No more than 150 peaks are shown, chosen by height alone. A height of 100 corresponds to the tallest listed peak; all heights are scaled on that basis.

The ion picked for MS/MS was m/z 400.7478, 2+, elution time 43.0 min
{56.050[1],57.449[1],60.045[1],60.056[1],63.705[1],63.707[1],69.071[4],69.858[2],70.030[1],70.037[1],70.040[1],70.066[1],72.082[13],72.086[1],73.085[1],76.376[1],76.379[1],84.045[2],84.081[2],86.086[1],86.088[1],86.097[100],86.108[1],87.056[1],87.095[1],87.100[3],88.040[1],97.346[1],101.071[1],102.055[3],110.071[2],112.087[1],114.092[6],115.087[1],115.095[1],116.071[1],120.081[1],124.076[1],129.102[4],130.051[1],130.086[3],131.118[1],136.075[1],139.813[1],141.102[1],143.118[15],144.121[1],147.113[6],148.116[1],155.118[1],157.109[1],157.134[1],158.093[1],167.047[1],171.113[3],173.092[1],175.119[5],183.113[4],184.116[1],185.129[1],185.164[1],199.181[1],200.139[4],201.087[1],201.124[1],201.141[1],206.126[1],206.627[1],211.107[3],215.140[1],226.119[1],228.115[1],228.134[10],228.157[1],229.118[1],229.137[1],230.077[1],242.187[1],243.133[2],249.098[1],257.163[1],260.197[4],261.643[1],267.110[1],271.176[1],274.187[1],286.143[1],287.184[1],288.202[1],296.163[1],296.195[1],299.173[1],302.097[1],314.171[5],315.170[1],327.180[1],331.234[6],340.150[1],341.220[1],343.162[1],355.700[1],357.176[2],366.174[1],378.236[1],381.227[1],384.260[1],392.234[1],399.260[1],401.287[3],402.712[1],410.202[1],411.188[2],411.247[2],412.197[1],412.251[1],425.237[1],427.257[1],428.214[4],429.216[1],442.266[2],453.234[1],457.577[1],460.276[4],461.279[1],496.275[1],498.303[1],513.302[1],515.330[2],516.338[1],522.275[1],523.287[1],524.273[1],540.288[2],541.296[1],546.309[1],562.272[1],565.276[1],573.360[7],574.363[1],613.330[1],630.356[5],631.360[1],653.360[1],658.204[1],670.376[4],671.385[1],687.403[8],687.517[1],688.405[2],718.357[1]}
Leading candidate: INLEALK (prob. 0.99)
Mods: none
Bonds covered: 6 of 6
Source protein: Molybdopterin molybdenumtransferase (Moth_0932, Q2RJZ0)
Position in protein: 107-113
Species: Moorella thermoacetica
Neutral mass: 799.481 Da
Stretches of unproven order: none
Peak assignments: 147.113 is y1 | 260.197 is y2 | 331.234 is y3 | 460.276 is y4 | 573.360 is y5 | 287.184 is y5^2 | 687.403 is y6 | 228.134 is b2 | 341.220 is b3 | 129.102 is y1-18 | 130.086 is y1-17 | 242.187 is y2-18 | 442.266 is y4-18 | 670.376 is y6-17 | 211.107 is b2-17 | 453.234 is b4-17 | 523.287 is b5-18 | 524.273 is b5-17 | 200.139 is a2 | 392.234 is p-17^2 | 157.134 is internal-AL-28 | 173.092 is internal-EA-28 | 185.129 is internal-AL | 201.087 is internal-EA | 215.140 is internal-LE-28 | 243.133 is internal-LE | 314.171 is internal-LEA | 357.176 is internal-NLE | 427.257 is internal-LEAL | 428.214 is internal-NLEA | 84.045 is imm. E-18 | 84.081 is imm. K-17 | 86.097 is imm. L/I | 87.056 is imm. N | 102.055 is imm. E | 148.116 is y1+i | 201.141 is a2+i | 229.137 is b2+i | 429.216 is internal-NLEA+i | 461.279 is y4+i | 574.363 is y5+i | 671.385 is y6-17+i | 688.405 is y6+i

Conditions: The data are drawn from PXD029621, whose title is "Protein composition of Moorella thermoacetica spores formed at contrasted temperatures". The biological source of the sample is Moorella thermoacetica ATCC 39073. Sample conditions: strain: ATCC 39073; material: spores; treatment: sporulation at 55 °C; medium: meat liver agar; extract: total spore protein extract. enzyme=trypsin. Spectra were acquired by HCD fragmentation; the instrument was Exactive Plus.